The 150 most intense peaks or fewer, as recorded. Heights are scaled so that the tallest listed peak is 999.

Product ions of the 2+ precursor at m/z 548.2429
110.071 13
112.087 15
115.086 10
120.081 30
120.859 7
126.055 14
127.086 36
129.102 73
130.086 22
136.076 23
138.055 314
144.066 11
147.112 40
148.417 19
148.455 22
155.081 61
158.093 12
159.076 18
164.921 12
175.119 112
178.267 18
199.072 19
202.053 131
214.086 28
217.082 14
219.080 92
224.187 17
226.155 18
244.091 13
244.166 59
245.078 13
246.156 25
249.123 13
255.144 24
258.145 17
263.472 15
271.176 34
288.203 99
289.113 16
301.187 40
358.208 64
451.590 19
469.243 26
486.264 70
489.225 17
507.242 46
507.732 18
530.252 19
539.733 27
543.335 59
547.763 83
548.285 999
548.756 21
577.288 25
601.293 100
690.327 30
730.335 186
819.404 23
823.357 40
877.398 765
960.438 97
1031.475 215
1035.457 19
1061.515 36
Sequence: AM[Oxidation]FEDQGGPK
Reliability: near certain, 99%
Error: +0.9 ppm
Bond coverage: 8 of 9
Observed mass: 1094.471 Da
Order taken from the database: A1-M2
Assignments: 120.08: imm. F; 129.10: y1-H2O; 130.09: y1-NH3; 147.11: y1; 155.08: b2-CH4SO; 217.08: internal ED-CO; 219.08: b2; 226.16: y2-H2O; 244.09: internal DQ; 244.17: y2; 245.08: internal ED; 301.19: y3; 358.21: y4; 469.24: y5-NH3; 486.26: y5; 539.73: precursor-NH3^2; 601.29: y6; 730.34: y7; 877.40: y8; 960.44: y9-CH4SO

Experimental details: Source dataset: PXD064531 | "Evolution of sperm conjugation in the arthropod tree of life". Experimental condition: organism: Cuerna striata; material: spermatostyles (pooled from several males); extract: SDS-PAGE gel slice, in-gel tryptic digest; fraction: gel slice 3. The protease used was trypsin. The measurements were made on Orbitrap Fusion Lumos.